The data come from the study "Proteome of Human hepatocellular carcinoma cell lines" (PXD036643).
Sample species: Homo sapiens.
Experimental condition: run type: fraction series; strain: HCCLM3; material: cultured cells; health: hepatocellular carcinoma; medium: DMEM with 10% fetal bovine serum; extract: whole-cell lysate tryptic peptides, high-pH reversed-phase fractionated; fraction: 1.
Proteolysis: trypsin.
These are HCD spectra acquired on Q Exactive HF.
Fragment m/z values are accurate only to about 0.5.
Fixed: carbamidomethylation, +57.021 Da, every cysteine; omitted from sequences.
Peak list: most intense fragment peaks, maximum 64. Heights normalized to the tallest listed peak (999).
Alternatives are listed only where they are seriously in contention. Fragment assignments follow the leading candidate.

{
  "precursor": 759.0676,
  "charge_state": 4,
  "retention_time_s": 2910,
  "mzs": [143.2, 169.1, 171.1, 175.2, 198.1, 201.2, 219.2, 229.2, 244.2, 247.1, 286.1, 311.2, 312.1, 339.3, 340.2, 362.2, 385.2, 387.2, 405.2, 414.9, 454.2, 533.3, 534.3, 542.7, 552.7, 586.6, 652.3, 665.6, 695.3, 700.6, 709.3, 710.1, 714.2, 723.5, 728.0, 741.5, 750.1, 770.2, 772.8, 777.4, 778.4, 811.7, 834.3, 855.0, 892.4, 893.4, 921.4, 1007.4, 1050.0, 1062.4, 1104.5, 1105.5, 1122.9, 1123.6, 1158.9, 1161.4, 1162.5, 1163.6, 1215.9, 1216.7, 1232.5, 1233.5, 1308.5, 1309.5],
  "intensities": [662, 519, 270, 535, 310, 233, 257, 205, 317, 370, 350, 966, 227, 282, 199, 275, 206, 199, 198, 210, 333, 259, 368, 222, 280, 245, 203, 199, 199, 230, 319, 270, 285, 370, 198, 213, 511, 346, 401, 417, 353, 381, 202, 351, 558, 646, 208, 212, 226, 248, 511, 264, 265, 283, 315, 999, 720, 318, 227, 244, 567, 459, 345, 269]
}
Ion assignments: 175.2 y1+ | 405.2 y3+ | 534.3 y4+ | 777.4 y6+ | 892.4 y7+ | 1007.4 y8+ | 1104.5 y9+ | 552.7 y9++ | 1161.4 y10+ | 1232.5 y11+ | 714.2 y13++ | 1122.9 y19++ | 1158.9 y20++ | 772.8 y20+++ | 1215.9 y21++ | 855.0 y22+++ | 893.4 y23+++ | 244.2 b3+ | 387.2 y3-H2O+ | 169.1 b2-H2O+ | 339.3 b4-H2O+ | 454.2 b5-H2O+ | 1062.4 b20-H2O++ | 1105.5 y9+ M+1 | 1162.5 y10+ M+1 | 1233.5 y11+ M+1
Potential peptides:
- EGGIDMDAFQEREEGHAGPDDNEEVMR, probability 99%
Theoretical neutral mass: 3032.2512 Da
Precursor error: -3.3 ppm
Intensity explained: 48%
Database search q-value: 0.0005
Organism: Homo sapiens
Observed mass: 3032.241 Da